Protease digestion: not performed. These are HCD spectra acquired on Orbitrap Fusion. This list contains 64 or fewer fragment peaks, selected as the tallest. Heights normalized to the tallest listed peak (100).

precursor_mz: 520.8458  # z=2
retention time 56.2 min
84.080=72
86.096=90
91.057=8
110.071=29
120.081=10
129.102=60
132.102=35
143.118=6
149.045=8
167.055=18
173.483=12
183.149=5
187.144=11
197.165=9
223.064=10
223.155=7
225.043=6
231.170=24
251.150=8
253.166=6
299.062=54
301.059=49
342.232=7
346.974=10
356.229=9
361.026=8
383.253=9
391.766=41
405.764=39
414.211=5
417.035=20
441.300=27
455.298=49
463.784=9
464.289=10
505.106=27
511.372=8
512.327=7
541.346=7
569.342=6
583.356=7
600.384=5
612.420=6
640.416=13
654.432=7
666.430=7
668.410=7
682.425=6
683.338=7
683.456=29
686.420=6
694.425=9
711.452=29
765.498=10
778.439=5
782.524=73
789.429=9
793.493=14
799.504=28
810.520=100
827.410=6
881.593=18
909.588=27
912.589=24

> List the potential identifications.
KLLREAVVL
Confidence: very strong, 99%

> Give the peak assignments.
b7 (810.520); L/I immonium (86.096); a7 (782.524); K-NH3 immonium (84.080); b8²⁺ (455.298); b7²⁺ (405.764); y1 (132.102); b6 (711.452); a6 (683.456); y7 (799.504); b8 (909.588); y2 (231.170); y8 (912.589); a8 (881.593); b7-NH3 (793.493); b5 (640.416); b6-NH3 (694.425); b6²⁺ (356.229); b4 (511.372); y6-H2O (668.410); precursor-NH3²⁺ (512.327); y6 (686.420); a5 (612.420)

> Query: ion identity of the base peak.
The ion at m/z 810.520 is b7, corresponding to the first 7 residues (KLLREAV), charge 1+.

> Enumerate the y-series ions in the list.
y1, y2, y6, y7 and y8.

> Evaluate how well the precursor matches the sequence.
The calculated value is m/z 520.8450, and the resulting error is +1.6 ppm.

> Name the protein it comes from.
Katanin p60 ATPase-containing subunit A-like 1 (KATNAL1, Q9BW62), residues 218 to 226.